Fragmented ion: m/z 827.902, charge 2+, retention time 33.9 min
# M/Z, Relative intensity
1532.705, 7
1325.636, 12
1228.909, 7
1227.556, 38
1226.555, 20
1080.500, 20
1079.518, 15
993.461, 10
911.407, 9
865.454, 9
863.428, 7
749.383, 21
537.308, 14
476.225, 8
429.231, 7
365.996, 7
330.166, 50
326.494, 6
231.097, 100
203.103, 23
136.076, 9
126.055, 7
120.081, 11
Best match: TEVVFSENPDAGYVK
Certainty: 0.99
Mods: none
Chemical formula: C74H111N17O26
Explained intensity: 70%
Backbone bonds with an ion: 7 of 14
Organism: Olea europaea
Neutral mass: 1653.789 Da
Residues whose order the peaks leave open: T1-E2, S6-E7, P9-D10, A11-K15
Fragment annotation: y5 at 537.31; y7 at 749.38; y8 at 863.43; y10 at 1079.52; y11 at 1226.56; y12 at 1325.64; b2 at 231.10; b3 at 330.17; b4 at 429.23; a2 at 203.10; imm. F at 120.08; imm. Y at 136.08

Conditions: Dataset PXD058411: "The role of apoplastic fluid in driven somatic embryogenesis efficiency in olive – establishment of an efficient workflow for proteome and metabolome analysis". The biological material was derived from Olea europaea subsp. europaea. Experimental condition: strain: cultivar Galega vulgar, embryogenic line; material: conditioned culture medium (secretome). The proteins underwent trypsin digestion. The instrument was Orbitrap Exploris 240.